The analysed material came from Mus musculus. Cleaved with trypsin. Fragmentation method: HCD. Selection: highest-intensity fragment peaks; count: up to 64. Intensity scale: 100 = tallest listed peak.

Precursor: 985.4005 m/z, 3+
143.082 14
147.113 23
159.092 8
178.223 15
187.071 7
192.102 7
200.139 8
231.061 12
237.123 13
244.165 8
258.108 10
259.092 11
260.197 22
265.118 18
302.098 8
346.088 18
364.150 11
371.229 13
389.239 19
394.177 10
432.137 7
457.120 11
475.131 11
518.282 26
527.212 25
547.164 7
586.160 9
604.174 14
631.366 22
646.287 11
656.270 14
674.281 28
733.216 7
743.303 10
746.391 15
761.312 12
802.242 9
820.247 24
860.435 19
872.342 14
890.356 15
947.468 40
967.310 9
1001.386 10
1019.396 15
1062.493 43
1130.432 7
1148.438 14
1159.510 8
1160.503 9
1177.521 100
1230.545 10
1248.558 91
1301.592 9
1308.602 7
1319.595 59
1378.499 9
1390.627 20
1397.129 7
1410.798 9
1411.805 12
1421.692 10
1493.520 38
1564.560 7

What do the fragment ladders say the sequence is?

Precursor m/z 985.4005 at 3+ works out to 2953.180 Da neutral mass.

The y ladder begins at 19.018 (water plus a proton) and is read from the C-terminus:
y1 147.113: +128.095 = K
y2 260.197: +113.084 = L/I
y3 389.239: +129.042 = E
y4 518.282: +129.043 = E
y5 631.366: +113.084 = L/I
y6 746.391: +115.025 = D
y7 860.435: +114.044 = N
y8 947.468: +87.033 = S
y9 1062.493: +115.025 = D
y10 1177.521: +115.028 = D
y11 1248.558: +71.037 = A
y12 1319.595: +71.037 = A
y13 1390.627: +71.032 = A
End of the y ladder to MH+: 1563.56 = an open gap

Take a proton (1.007) as the start and read the b series from the N-terminus:
b2 265.118: +264.111 = a gap that may be T + Y (this step gives no order)
b4 527.212: +262.094 = a gap that may be C(+45.99) + L/I, or D + F, or M + M (this step gives no order)
b5 674.281: +147.069 = F
b6 761.312: +87.031 = S
b7 890.356: +129.044 = E
b8 1019.396: +129.040 = E
b9 1148.438: +129.042 = E
b11 1378.499: +230.061 = perhaps D + D
b12 1493.520: +115.021 = D
b13 1564.560: +71.040 = A

Result: [264.111][262.094]FSEEE[230.061]DAAAADDSNDLEELK, incomplete where a mass is shown. L stands for leucine or isoleucine, which have the same mass.

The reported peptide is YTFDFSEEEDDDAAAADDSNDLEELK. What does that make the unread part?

264.111 Da is YT, whose residues add up to 264.111.
262.094 Da is FD, whose residues add up to 262.095.
230.061 Da is DD, whose residues add up to 230.054.
Whole peptide: calculated 2953.178 Da, measured 2953.180.

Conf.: near certain, 99%
Fragment annotation: {"1177.521": "y10", "1248.558": "y11", "1319.595": "y12", "1062.493": "y9", "947.468": "y8", "1493.520": "b12", "674.281": "b5", "518.282": "y4", "527.212": "b4", "147.113": "y1", "631.366": "y5", "260.197": "y2", "1390.627": "y13", "389.239": "y3", "860.435": "y7", "346.088": "internal-DDD", "265.118": "b2", "746.391": "y6", "890.356": "b7", "1019.396": "b8", "656.270": "b5-H2O", "1148.438": "b9", "143.082": "internal-AA", "872.342": "b7-H2O", "371.229": "y3-H2O", "237.123": "a2", "231.061": "internal-DD", "761.312": "b6", "475.131": "internal-EDDD", "646.287": "a5", "259.092": "internal-EE", "364.150": "internal-TFD", "394.177": "b3-H2O", "1230.545": "y11-H2O", "258.108": "internal-DAA", "1001.386": "b8-H2O", "743.303": "b6-H2O", "1160.503": "y10-NH3", "1301.592": "y12-H2O", "1378.499": "b11", "1159.510": "y10-H2O", "302.098": "internal-DDA", "1130.432": "b9-H2O", "187.071": "internal-DA", "432.137": "internal-DDSN", "1564.560": "b13"}